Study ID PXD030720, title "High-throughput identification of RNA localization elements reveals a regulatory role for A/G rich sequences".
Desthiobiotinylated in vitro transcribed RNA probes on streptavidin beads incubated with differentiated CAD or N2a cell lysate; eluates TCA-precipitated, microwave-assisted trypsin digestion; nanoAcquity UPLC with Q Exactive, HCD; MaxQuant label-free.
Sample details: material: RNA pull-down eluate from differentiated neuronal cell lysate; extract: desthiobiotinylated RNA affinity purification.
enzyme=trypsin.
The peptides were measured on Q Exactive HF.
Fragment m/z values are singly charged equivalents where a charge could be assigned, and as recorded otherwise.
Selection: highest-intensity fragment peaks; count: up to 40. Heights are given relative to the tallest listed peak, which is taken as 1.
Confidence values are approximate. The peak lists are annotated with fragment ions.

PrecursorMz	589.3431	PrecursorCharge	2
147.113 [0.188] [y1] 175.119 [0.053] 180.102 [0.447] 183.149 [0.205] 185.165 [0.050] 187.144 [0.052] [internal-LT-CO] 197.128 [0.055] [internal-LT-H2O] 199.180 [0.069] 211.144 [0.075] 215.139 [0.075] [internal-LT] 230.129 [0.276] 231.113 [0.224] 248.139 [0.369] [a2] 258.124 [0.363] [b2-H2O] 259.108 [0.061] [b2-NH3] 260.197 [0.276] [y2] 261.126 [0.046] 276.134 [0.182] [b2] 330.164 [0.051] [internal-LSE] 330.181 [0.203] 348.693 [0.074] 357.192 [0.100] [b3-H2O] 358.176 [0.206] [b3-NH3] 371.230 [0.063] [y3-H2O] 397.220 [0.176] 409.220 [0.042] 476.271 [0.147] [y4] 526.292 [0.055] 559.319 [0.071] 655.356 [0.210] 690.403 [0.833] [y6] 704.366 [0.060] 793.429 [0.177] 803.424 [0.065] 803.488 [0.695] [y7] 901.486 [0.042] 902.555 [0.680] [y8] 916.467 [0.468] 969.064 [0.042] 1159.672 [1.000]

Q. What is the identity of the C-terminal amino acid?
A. Lysine, K.

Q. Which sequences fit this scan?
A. QFVLTLSELK, probability 0.99